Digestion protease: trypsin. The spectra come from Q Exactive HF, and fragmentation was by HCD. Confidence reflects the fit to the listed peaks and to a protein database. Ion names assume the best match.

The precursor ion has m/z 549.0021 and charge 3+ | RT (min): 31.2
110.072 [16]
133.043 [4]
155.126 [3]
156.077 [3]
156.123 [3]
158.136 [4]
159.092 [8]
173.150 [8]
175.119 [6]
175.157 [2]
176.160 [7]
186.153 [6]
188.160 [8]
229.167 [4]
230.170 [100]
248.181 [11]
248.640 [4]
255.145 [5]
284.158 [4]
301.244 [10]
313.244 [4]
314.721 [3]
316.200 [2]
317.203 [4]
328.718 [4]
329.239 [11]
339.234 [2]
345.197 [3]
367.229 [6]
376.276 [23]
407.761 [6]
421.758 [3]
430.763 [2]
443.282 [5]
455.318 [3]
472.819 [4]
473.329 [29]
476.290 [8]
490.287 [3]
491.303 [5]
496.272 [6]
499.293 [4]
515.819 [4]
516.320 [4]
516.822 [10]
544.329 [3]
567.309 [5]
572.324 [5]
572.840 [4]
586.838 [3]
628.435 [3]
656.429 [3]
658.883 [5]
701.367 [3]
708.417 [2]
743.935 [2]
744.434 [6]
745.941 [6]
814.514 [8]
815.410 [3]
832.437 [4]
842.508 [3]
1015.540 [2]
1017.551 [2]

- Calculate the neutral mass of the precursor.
  Using (m/z − 1.00728) × 3, the mass is 1643.984 Da.

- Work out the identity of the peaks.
  230.170: whole tag, 301.244: a1, 329.239: b1, 376.276: y1, 443.282: b2, 455.318: y2-H2O, 472.819: y4^2, 473.329: y2, 544.329: a3, 572.324: b3, 586.838: b6^2, 658.883: y7^2, 701.367: b4, 815.410: b5

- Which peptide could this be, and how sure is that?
  [+229.1629]-VNEENK[+229.1629]PK[+229.1629], 99%

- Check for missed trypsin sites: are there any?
  It has none.

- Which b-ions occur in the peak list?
  b1, b2, b3, b4, b5 and b6.